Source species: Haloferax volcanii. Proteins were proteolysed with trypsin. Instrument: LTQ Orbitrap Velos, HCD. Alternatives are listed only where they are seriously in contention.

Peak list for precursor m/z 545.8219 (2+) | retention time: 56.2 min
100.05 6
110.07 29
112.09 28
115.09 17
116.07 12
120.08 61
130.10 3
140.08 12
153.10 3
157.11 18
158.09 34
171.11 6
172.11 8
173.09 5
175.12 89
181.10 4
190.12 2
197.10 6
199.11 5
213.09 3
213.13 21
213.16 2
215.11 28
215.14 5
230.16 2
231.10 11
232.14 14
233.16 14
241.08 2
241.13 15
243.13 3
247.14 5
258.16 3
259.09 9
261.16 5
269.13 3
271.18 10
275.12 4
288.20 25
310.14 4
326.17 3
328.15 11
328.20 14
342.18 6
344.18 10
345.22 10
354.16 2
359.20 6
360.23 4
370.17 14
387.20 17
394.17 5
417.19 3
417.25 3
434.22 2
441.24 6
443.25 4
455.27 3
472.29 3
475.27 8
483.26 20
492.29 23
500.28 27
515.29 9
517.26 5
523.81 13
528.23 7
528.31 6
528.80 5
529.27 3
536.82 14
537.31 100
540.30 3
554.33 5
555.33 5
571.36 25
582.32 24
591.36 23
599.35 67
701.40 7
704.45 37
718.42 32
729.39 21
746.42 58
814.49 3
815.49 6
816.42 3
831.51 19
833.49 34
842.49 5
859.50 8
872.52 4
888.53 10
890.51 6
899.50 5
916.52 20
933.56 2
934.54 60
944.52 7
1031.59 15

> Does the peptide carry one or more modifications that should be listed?
No reportable modification.

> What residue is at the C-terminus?
R = arginine.

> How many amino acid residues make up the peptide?
It contains 9 residues.

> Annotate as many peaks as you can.
175.12  y1
232.14  y2
345.22  y3
492.29  y4
591.36  y5
704.45  y6
833.49  y7
417.25  y7^2+
934.54  y8
258.16  b2
387.20  b3
500.28  b4
599.35  b5
746.42  b6
859.50  b7
916.52  b8
157.11  y1-18
158.09  y1-17
215.11  y2-17
328.20  y3-17
475.27  y4-17
241.13  b2-17
370.17  b3-17
483.26  b4-17
582.32  b5-17
729.39  b6-17
899.50  b8-17
230.16  a2
359.20  a3
472.29  a4
571.36  a5
718.42  a6
831.51  a7
888.53  a8
536.82  parent-18^2+
537.31  parent-17^2+
171.11  internal IG
213.09  internal TE-18
213.16  internal LV
215.14  internal EL-28
231.10  internal TE
233.16  internal FI-28
243.13  internal EL
247.14  internal VF
261.16  internal FI
326.17  internal TEL-18
344.18  internal TEL
360.23  internal LVF
443.25  internal TELV
112.09  Imm-R-17
120.08  Imm-F

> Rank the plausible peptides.
RTELVFIGR (99%)

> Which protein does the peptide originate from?
GTP-binding protein (JK351_06720, A0A8T5CPA8), residues 375 to 383 (other genes whose proteins hold it: 2).

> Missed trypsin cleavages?
Count: 1. Location: after R1.